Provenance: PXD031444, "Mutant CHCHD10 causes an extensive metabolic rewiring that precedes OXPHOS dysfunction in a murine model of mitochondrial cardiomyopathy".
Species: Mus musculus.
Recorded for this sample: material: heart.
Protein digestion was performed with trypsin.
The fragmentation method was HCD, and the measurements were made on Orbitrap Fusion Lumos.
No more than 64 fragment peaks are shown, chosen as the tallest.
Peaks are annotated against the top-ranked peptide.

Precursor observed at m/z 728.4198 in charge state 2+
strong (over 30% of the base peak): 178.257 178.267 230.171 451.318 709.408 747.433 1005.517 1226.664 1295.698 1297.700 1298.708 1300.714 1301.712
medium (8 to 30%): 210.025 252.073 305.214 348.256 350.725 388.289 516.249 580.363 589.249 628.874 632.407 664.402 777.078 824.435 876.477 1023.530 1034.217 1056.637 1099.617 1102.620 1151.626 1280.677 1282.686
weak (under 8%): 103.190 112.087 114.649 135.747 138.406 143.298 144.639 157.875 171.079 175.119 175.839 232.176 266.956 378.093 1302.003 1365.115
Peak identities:
* 305.214 = whole tag
* 451.318 = y(1)
* 580.363 = y(2)
* 628.874 = y(5)++
* 632.407 = b(3)
* 709.408 = y(3)
* 747.433 = b(4)
* 824.435 = y(4)
* 876.477 = b(5)
* 1005.517 = b(6)
Best hit: AQK[TMTpro]DEEK[TMTpro]
Reliability: 98%
Elemental formula: C50[13C]14H108N12[15N]4O21
Theoretical neutral mass: 1454.8226 Da
Error: +1.7 ppm
Explained intensity: 26%
Backbone bonds with an ion: 5 of 6
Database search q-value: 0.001